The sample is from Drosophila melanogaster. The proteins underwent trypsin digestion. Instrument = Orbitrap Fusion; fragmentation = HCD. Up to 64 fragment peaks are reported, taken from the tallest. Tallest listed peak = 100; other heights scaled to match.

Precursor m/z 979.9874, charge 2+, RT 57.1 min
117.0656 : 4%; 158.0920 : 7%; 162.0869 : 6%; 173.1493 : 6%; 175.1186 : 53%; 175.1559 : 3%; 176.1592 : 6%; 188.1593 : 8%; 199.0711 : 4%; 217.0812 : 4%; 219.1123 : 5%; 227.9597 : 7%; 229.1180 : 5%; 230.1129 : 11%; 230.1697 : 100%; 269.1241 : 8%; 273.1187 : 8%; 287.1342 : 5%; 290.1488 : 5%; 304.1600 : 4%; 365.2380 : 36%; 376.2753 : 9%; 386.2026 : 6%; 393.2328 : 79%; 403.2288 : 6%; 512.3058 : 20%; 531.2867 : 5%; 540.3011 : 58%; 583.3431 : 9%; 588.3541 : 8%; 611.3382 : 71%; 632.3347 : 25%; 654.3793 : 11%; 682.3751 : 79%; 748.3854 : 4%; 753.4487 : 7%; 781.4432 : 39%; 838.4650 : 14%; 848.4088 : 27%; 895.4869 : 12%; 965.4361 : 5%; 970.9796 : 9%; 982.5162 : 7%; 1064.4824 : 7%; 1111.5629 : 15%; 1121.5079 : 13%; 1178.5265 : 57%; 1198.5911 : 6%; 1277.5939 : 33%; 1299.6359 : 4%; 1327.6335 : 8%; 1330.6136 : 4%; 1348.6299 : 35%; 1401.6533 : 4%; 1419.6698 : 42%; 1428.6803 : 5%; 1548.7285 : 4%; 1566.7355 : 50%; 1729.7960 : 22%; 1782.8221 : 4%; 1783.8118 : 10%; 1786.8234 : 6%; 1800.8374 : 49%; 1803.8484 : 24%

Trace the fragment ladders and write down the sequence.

The precursor, m/z 979.9874 with charge state 2+, has neutral mass 1957.960 Da.

y series, reading in from the C-terminus, initial value water plus a proton (19.018):
y1 175.1186: +156.1008 = R
y2 304.1600: +129.0414 = E
y3 403.2288: +99.0688 = V
y4 531.2867: +128.0579 = Q
y5 632.3347: +101.0480 = T
y7 848.4088: +216.0741 = a gap, perhaps D + T, or E + S
y9 1064.4824: +216.0736 = a gap, perhaps D + T, or E + S
y10 1121.5079: +57.0255 = G
y11 1178.5265: +57.0186 = G
y12 1277.5939: +99.0674 = V
y13 1348.6299: +71.0360 = A
y14 1419.6698: +71.0399 = A
y15 1566.7355: +147.0657 = F
Gap between the last y ion and the whole peptide (MH+): 392.23 = Y with the terminal +229.16

The b-ion series, read from the N-terminus, with a start of 1.007 (one proton):
b1 393.2328: +392.2255 = Y with the terminal +229.16
b2 540.3011: +147.0683 = F
b3 611.3382: +71.0371 = A
b4 682.3751: +71.0369 = A
b5 781.4432: +99.0681 = V
b6 838.4650: +57.0218 = G
b7 895.4869: +57.0219 = G
b8 982.5162: +87.0293 = S
b9 1111.5629: +129.0467 = E
b10 1198.5911: +87.0282 = S
b11 1327.6335: +129.0424 = E
b12 1428.6803: +101.0468 = T

Peptide match (+229.16)-YFAAVGGSESETQVER; calc. mass 1957.958 Da.

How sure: confident
What each peak is:
158.0920 y1-NH3
175.1186 y1
199.0711 internal SE-H2O
217.0812 internal SE
219.1123 internal FA
229.1180 internal VE
230.1129 internal TQ
230.1697 intact tag
287.1342 y2-NH3
290.1488 internal FAA
304.1600 y2
365.2380 a1
386.2026 y3-NH3
393.2328 b1
403.2288 y3
512.3058 a2
531.2867 y4
540.3011 b2
583.3431 a3
611.3382 b3
632.3347 y5
654.3793 a4
682.3751 b4
753.4487 a5
781.4432 b5
838.4650 b6
848.4088 y7
895.4869 b7
970.9796 precursor-H2O^2+
982.5162 b8
1064.4824 y9
1111.5629 b9
1121.5079 y10
1178.5265 y11
1198.5911 b10
1277.5939 y12
1299.6359 a11
1327.6335 b11
1330.6136 y13-H2O
1348.6299 y13
1401.6533 y14-H2O
1419.6698 y14
1428.6803 b12
1548.7285 y15-H2O
1566.7355 y15